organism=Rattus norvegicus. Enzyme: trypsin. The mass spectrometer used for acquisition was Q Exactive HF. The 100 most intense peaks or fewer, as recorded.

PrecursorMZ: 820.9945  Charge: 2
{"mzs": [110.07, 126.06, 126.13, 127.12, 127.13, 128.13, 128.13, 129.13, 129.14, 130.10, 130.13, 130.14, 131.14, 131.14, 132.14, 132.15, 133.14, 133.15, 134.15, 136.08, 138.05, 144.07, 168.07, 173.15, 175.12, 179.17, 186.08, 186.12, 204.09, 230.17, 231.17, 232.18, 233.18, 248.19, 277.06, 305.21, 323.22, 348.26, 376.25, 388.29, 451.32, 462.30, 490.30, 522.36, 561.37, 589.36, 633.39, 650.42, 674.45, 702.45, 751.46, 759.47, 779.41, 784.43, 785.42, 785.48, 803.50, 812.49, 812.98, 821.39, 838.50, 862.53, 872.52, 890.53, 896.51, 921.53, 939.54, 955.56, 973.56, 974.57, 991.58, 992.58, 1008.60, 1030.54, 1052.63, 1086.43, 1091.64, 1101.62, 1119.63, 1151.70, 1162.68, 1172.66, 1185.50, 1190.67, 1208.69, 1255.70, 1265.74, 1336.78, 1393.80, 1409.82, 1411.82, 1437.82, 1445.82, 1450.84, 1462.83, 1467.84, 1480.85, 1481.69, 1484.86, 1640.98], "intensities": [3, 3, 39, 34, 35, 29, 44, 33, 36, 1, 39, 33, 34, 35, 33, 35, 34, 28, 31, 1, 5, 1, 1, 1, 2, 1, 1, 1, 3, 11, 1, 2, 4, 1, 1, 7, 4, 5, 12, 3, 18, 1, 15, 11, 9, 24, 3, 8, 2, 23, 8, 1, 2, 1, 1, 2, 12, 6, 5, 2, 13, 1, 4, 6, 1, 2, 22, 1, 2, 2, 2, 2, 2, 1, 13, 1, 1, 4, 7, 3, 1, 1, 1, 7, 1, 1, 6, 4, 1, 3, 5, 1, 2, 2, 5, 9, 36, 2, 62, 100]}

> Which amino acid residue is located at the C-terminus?
K (lysine).

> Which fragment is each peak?
y1 +K(tmtpro) = 451.32 | y2 +A = 522.36 | y3 +Q = 650.42 | y4 +T = 751.46 | y5 +S = 838.50 | y6 +T = 939.54 | y7 +I = 1052.63 | y8 +V = 1151.70 | y9 +N = 1265.74 | b1 +(tmtpro)-A = 376.25 | b2 +N = 490.30 | b3 +V = 589.36 | b4 +I = 702.45 | b5 +T = 803.50 | b6 +S = 890.53 | b7 +T = 991.58 | b8 +Q = 1119.63 | b9 +A = 1190.67 | y3-NH3 = 633.39 | y6-H2O = 921.53 | b5-H2O = 785.48 | b6-H2O = 872.52 | b7-H2O = 973.56 | b8-H2O = 1101.62 | b9-H2O = 1172.66 | a1 = 348.26 | a2 = 462.30 | a3 = 561.37 | a4 = 674.45 | a6 = 862.53 | a8 = 1091.64 | a9 = 1162.68 | p-NH3++ = 812.49 | p = 1640.98 | cleaved tag = 305.21 | reporter = 126.13 | reporter = 127.12 | reporter = 127.13 | reporter = 128.13 | reporter = 128.13 | reporter = 129.13 | reporter = 129.14 | reporter = 130.13 | reporter = 130.14 | reporter = 131.14 | reporter = 131.14 | reporter = 132.14 | reporter = 132.15 | reporter = 133.14 | reporter = 133.15 | reporter = 134.15 | p-NH3++ M+1 = 812.98 | b7-H2O M+1 = 974.57 | b7 M+1 = 992.58

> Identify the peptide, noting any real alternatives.
(tmtpro)-ANVITSTQAK(tmtpro)
Conf.: 99%
Other contenders: nothing close

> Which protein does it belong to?
G protein-coupled receptor 155 (Predicted), isoform CRA_a (Gpr155, A6HM90), residues 60 to 69.

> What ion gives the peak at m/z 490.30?
m/z 490.30 is labelled b2, which refers to the first 2 residues (AN), charge 1+.

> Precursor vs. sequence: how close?
The computed m/z is 820.9950; the error is therefore -0.6 ppm.

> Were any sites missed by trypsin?
It has none.